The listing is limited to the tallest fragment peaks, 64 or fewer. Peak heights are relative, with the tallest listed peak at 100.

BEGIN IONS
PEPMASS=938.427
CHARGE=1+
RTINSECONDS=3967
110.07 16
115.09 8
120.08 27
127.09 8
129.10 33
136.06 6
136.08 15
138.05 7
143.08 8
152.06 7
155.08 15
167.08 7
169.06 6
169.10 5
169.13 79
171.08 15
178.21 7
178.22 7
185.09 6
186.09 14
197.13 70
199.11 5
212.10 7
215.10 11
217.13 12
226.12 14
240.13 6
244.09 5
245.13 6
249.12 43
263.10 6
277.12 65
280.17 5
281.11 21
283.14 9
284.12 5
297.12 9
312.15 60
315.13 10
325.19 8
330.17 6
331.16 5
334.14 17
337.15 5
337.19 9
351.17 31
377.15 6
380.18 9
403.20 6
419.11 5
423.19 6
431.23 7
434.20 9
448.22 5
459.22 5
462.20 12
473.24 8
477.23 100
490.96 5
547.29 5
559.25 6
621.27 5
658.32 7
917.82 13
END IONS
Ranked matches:
1. FEGQPVDF: 99%
Modifications: none | Molecular formula: C44H59N9O14 | Bonds covered: 5 of 7 | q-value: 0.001 | Protein match: Carbamoyl-phosphate synthase [ammonia], mitochondrial (CPS1, P31327) | Species: Homo sapiens | Precursor neutral mass: 937.420 Da
Fragment assignments: {"281.11": "y2 +DF", "380.18": "y3 +V", "477.23": "y4 +P", "277.12": "b2 +FE", "334.14": "b3 +G", "462.20": "b4 +Q", "559.25": "b5 +P", "658.32": "b6 +V", "263.10": "y2-H2O", "459.22": "y4-H2O", "249.12": "a2", "434.20": "a4", "283.14": "internal GQP", "297.12": "internal EGQ-H2O", "312.15": "internal PVD", "315.13": "internal EGQ", "325.19": "internal QPV", "120.08": "Imm-F"}

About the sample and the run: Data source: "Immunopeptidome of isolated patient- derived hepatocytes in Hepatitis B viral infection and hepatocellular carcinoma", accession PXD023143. Organism(s): Homo sapiens. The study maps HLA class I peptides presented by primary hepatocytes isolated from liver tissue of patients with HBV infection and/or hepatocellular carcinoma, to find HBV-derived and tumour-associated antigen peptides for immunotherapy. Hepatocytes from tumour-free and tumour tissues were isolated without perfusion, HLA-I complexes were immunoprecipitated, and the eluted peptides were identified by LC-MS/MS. Sample details: extract: HLA-I bound peptides (immunoprecipitation). Prep note: protease digestion skipped. Run on Orbitrap Fusion Lumos, fragmented with HCD.